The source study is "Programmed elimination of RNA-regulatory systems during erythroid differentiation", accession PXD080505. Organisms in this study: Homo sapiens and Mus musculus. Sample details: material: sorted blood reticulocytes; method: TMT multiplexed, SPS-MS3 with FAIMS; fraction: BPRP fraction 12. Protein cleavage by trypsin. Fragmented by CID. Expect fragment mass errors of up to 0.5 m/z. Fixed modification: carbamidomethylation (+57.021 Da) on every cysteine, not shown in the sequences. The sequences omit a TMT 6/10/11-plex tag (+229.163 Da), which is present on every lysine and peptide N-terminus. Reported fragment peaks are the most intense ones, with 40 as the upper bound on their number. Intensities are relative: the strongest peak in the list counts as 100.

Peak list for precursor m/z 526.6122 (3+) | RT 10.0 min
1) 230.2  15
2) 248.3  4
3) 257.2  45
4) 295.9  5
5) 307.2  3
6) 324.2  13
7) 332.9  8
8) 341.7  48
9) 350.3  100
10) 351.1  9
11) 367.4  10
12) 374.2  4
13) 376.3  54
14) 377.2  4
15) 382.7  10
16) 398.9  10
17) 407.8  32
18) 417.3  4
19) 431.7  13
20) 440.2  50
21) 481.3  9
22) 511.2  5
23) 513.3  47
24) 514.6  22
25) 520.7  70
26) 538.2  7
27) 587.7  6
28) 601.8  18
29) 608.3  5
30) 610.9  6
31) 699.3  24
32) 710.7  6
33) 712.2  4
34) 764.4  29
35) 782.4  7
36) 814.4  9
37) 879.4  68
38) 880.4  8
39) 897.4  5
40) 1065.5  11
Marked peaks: 376.3 [y1 +K]; 513.3 [y2 +H]; 257.2 [y2++]; 699.3 [y3 +W]; 350.3 [y3++]; 814.4 [y4 +N(deam)]; 407.8 [y4++]; 367.4 [b1 +H]; 481.3 [b2 +N]; 538.2 [b3 +G]; 764.4 [b5 +PE]; 382.7 [b5++]; 879.4 [b6 +N(deam)]; 440.2 [b6++]; 1065.5 [b7 +W]; 601.8 [b8++ +H]; 431.7 [b6-NH3++ or b6-H2O++]; 377.2 [y1 isotope]; 880.4 [b6 isotope]
Call: HNGPEN(deam)WHK, probability 99%
Modifications: deamidation on N6
Formula: C65[13C]8H106N18[15N]2O19
Calculated monoisotopic mass: 1576.8152 Da
Error: -0.3 ppm
Cleavages seen: 7 of 8
Neutral mass: 1576.815 Da
Stretches of unproven order: P4-E5